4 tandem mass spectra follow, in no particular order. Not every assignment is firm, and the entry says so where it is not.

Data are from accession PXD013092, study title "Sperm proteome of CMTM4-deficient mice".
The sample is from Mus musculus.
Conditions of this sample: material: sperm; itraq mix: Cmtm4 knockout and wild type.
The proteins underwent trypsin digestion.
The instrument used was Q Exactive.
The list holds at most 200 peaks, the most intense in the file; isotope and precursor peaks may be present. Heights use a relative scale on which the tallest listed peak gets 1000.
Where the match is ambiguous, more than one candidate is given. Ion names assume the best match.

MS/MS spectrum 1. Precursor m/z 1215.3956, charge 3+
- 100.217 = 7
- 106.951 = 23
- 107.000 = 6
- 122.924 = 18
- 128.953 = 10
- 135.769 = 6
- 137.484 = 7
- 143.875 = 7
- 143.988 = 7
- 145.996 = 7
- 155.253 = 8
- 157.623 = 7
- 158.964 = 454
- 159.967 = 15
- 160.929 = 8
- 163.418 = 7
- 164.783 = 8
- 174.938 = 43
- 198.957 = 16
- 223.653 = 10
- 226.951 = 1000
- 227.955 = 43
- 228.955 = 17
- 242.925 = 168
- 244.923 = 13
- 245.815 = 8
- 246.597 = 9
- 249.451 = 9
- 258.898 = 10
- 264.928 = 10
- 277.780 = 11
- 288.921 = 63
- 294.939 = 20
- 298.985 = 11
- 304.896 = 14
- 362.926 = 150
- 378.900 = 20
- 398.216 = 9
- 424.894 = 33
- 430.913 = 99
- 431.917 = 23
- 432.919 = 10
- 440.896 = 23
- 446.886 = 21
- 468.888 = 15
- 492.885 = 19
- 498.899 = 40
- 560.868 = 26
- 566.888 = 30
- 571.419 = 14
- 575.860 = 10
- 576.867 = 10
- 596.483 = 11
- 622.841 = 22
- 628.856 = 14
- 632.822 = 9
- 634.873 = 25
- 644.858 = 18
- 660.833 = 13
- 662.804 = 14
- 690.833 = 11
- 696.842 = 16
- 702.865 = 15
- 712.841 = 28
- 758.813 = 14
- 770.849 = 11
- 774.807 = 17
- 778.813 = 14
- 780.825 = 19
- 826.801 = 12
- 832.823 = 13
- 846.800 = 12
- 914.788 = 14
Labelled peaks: no assignments
Interpretation: unidentified

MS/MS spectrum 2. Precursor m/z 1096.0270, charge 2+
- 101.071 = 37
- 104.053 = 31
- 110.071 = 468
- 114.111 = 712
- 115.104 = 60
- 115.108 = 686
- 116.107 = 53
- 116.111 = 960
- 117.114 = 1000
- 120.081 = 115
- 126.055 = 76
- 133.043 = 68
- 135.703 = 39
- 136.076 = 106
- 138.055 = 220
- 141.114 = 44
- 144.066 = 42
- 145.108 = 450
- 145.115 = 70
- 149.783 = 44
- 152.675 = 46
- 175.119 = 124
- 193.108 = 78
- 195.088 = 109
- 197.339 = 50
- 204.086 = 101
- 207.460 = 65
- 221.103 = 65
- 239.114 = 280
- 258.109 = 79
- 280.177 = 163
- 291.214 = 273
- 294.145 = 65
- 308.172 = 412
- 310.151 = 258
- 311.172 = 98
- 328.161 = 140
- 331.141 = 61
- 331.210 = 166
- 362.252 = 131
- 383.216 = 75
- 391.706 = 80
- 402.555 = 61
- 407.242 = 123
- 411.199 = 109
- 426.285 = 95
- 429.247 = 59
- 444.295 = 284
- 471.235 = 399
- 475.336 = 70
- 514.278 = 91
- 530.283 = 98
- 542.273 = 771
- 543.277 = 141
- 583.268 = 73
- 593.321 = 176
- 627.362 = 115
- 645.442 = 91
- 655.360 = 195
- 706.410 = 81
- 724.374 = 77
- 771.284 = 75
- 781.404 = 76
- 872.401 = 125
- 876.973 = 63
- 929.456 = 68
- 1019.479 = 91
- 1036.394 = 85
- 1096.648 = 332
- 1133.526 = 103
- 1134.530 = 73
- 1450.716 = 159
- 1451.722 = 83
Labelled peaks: no assignments
Interpretation: none found

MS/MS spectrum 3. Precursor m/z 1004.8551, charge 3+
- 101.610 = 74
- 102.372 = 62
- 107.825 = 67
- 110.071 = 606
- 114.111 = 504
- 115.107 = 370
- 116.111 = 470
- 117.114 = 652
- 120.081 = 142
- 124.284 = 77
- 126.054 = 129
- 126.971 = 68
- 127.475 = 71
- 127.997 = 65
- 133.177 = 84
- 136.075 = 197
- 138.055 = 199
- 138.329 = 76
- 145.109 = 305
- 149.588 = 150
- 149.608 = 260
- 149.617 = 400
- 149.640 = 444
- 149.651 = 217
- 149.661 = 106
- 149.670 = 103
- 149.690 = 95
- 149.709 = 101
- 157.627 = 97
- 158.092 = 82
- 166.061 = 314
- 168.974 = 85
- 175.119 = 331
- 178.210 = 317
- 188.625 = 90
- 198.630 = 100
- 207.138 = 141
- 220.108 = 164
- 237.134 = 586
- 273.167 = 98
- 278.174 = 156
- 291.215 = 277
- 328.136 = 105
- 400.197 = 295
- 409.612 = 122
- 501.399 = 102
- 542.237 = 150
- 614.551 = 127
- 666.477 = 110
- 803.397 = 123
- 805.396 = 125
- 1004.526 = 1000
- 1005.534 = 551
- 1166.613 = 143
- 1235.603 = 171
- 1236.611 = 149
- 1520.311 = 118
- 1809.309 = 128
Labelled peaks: no assignments
Interpretation: no reliable match

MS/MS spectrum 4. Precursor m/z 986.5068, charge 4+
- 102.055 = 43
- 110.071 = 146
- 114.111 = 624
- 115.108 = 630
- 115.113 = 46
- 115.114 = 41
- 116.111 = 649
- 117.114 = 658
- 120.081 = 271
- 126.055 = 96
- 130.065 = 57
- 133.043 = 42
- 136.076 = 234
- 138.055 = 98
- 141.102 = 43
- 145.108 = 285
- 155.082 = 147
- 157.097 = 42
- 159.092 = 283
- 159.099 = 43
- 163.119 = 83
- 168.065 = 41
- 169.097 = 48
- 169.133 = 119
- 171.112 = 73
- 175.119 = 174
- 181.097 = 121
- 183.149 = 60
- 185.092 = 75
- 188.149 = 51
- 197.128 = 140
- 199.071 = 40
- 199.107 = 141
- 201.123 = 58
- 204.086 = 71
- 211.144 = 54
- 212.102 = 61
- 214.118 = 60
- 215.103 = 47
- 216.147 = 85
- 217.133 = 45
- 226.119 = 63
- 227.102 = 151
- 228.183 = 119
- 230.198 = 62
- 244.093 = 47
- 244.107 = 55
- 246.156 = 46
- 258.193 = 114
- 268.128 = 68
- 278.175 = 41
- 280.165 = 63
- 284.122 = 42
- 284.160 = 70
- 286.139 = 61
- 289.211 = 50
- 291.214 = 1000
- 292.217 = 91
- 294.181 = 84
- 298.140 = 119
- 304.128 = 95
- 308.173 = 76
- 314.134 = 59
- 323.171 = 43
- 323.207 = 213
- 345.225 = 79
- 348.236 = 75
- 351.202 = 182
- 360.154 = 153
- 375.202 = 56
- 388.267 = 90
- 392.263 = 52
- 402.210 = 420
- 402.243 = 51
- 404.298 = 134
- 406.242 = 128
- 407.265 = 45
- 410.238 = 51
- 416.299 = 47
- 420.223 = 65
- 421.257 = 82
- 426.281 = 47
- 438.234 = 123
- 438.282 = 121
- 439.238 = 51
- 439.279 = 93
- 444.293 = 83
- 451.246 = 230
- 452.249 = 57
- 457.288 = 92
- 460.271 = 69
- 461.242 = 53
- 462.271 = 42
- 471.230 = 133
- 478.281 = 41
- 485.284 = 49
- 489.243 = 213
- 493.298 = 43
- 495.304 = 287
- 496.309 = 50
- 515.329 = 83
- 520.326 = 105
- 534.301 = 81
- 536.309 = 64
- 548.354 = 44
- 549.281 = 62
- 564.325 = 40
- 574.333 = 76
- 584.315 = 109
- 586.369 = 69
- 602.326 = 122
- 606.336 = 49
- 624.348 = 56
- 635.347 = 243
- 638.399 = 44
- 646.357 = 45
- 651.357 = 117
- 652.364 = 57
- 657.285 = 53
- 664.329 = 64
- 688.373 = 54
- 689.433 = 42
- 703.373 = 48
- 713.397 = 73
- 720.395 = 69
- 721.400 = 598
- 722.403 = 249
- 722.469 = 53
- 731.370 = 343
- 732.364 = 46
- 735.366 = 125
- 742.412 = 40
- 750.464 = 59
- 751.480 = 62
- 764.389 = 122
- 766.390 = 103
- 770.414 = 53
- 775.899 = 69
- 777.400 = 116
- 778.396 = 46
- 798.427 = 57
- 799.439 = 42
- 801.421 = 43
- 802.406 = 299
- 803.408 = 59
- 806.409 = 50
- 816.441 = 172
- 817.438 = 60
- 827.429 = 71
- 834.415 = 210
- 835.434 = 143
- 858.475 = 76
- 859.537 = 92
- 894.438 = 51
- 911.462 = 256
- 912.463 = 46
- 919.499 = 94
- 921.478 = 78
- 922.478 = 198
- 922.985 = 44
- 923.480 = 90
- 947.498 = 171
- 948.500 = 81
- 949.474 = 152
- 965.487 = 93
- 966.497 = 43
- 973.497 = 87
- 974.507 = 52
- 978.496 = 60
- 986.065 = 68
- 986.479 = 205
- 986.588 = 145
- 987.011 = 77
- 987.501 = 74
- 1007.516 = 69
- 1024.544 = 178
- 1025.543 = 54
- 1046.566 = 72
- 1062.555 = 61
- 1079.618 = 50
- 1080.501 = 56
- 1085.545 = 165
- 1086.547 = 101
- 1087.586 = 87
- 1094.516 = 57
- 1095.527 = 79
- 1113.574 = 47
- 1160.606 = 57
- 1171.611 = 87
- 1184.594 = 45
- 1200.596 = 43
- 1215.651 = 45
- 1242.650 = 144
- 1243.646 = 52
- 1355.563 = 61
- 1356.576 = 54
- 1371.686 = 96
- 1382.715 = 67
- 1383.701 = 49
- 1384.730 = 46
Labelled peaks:
102.055,immonium E
114.111,reporter
115.108,reporter
115.113,reporter
115.114,reporter
116.111,reporter
117.114,reporter
120.081,immonium F
136.076,immonium Y
145.108,intact tag
157.097,a2
185.092,b2
226.119,int(APG)
268.128,int(SPT-H2O)
284.122,int(PEG)
284.160,int(PVS)
286.139,int(SPT)
291.214,y1
292.217,y1 isotope
294.181,int(PPV)
298.140,int(PEA)
314.134,int(SPE)
323.171,int(APGP)
351.202,int(PGPV)
360.154,int(PFD)
407.265,int(PPVI)
421.257,y2-NH3
438.234,int(PGPVS)
438.282,y2
439.238,int(PGPVS) isotope
439.279,int(PSK(itraq4)-H2O)
457.288,int(PSK(itraq4))
461.242,int(PTVY)
478.281,y3-NH3
495.304,y3
496.309,y3 isotope
536.309,int(PPVIE)
606.336,y4-H2O
624.348,y4
657.285,int(PEAPFD)
721.400,y5
722.403,y5 isotope
735.366,y12++
750.464,int(PSK(itraq4)PPV)
816.441,int(PFDPSK(itraq4))
817.438,int(PFDPSK(itraq4)) isotope
835.434,y6
922.478,y7
923.480,y7 isotope
949.474,y16-H2O++
1062.555,b20-NH3++
1085.545,y8
1086.547,y8 isotope
1184.594,y9
1371.686,b26-NH3++
1382.715,y11
Interpretation: (ac)-AAPGPVSPEAPFDPSK(itraq4)PPVIEGFSPTVYSNPEGFK(itraq4) (confidence 0.90)
Share of listed intensity explained: 42% | From protein: HIG1 domain family member 2A (Higd2a, Q9CQJ1)